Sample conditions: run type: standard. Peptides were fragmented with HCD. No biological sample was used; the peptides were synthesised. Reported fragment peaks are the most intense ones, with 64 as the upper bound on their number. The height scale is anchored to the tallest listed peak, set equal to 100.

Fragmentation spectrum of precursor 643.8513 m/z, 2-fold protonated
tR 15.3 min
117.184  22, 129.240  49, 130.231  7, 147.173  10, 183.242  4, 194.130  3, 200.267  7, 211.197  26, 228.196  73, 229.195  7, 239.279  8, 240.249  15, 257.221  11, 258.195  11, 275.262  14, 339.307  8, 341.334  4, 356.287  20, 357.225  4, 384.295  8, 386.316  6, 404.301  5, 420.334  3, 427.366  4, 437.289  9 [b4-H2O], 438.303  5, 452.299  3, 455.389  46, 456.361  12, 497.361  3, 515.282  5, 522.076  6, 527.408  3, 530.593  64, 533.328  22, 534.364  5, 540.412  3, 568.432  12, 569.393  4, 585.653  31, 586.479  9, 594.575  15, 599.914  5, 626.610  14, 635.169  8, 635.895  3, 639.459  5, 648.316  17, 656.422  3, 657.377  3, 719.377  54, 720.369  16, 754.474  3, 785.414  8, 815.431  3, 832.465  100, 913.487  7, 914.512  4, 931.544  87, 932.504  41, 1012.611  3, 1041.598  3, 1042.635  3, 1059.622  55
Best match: VQKVIADEEQK - 60%